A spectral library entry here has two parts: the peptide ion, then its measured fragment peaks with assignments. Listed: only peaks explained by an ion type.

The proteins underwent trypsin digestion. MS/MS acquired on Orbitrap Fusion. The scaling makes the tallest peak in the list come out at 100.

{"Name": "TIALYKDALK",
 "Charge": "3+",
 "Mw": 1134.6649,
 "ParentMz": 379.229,
 "m_z": [129.1021,130.0861,136.0755,147.1127,157.1335,159.0754,185.1282,187.0708,187.1440,197.1279,215.1391,244.1298,249.1595,260.1964,277.1555,286.1769,292.1659,300.1558,315.1687,331.2344,348.1922,369.2139,407.1949,425.7563,428.2497,446.2611,461.2747,478.2300,517.8177,574.3572,719.4053,737.4192,850.5026,921.5362],
 "rel": [23,12,16,17,38,2,15,2,100,2,12,3,5,3,2,3,5,2,1,10,2,12,3,13,5,13,23,4,4,18,2,40,8,3],
 "assignment": ["y1-H2O","y1-NH3","imm. Y","y1","internal IA-CO","internal DA-CO","internal IA","internal DA","a2","b2-H2O","b2","internal KD","internal LY-CO","y2","internal LY","b3","internal YK","internal DAL","internal KDA","y3","internal ALY","y6^2+","internal YKD","y7^2+","y4-H2O","y4","y8^2+","internal YKDA","y9^2+","y5","y6-H2O","y6","y7","y8"]}
P(correct): 0.99